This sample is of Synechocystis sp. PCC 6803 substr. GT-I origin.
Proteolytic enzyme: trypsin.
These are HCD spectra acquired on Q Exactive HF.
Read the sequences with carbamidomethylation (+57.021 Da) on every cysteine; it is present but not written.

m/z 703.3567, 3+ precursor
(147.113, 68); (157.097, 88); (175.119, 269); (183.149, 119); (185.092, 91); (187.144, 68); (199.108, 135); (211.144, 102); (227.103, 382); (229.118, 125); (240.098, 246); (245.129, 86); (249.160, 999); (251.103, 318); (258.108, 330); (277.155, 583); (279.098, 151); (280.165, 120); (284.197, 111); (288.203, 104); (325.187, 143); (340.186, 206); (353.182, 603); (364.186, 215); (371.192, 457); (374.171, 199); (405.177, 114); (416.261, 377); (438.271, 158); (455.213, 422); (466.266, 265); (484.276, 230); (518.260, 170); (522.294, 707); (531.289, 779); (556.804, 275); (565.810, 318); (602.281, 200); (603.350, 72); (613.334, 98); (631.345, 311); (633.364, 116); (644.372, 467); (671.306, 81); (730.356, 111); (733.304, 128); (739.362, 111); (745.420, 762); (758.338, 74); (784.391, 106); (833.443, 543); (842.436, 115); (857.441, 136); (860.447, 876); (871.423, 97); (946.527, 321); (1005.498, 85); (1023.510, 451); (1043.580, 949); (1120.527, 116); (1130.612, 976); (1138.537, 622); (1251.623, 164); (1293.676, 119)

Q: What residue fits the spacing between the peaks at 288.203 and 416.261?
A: Spacing 128.058 -> glutamine (Q), residue mass 128.059.

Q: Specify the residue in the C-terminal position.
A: Arginine, written R.

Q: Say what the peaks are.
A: y1 +R 175.119, y2 +I 288.203, y3 +Q 416.261, y4 +D 531.289, y5 +I 644.372, y6 +T 745.420, y7 +D 860.447, y8 +Y 1023.510, y9 +D 1138.537, y10 +I 1251.623, y12²⁺ +PE 739.362, b2 +EQ 258.108, b3 +L 371.192, b4 +I 484.276, b5 +F 631.345, b7 +PE 857.441, y7-H2O 842.436, y8-H2O 1005.498, y9-H2O 1120.527, y12-H2O²⁺ 730.356, b2-H2O 240.098, b3-H2O 353.182, b4-H2O 466.266, b5-H2O 613.334, a5 603.350, int PE-CO 199.108, int PE 227.103, int ID 229.118, int FP 245.129, int DY-CO 251.103, int DY 279.098, int PEI 340.186, int FPE 374.171, int PEID 455.213, int PEIDYD 733.304

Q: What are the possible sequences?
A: EQLIFPEIDYDTIDQIR, 0.99
Further peaks fit a co-eluting peptide: LYSPLEAMELLK (2+, m/z 703.88): y1 147.113, b2 277.155, b3 364.186, y5 633.364, y7 833.443, y8 946.527, y9 1043.580, y10 1130.612, y11 1293.676